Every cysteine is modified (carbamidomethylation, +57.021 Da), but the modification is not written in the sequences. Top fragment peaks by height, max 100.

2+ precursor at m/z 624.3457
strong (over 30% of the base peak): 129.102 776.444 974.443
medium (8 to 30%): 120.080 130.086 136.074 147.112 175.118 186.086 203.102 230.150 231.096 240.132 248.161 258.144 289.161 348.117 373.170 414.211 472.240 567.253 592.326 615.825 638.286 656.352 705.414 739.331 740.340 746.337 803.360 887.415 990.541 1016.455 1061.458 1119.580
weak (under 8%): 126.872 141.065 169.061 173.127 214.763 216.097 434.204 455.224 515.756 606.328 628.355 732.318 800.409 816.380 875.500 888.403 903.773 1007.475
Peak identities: 147.112 [y1] | 248.161 [y2] | 592.326 [y6] | 705.414 [y7] | 776.444 [y8] | 875.500 [y9] | 990.541 [y10] | 1119.580 [y11] | 258.144 [b2] | 373.170 [b3] | 472.240 [b4] | 656.352 [b6] | 800.409 [b8] | 129.102 [y1-H2O] | 130.086 [y1-NH3] | 240.132 [b2-H2O] | 230.150 [a2] | 615.825 [prec-NH3++]
Top candidate: KEDVAIGSSITK (confidence 0.99)
Mods: none | Chemical formula: C53H94N14O20 | Precursor mass error: -0.0 ppm | Intensity explained: 47% | Bond coverage: 9 of 11 | From protein: Condensin complex subunit 1 (dpy-28, Q9U2M1) | Protein positions: 1412-1423 | Stretches of unproven order: G7-S8, S9-I10

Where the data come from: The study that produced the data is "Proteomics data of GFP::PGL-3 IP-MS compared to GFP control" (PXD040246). Derived from Caenorhabditis elegans. The sample: material: embryos; treatment: heat stress (26 °C); extract: GFP-Trap immunoprecipitation. enzyme=trypsin. Instrument: Orbitrap Exploris 480; fragmentation: HCD.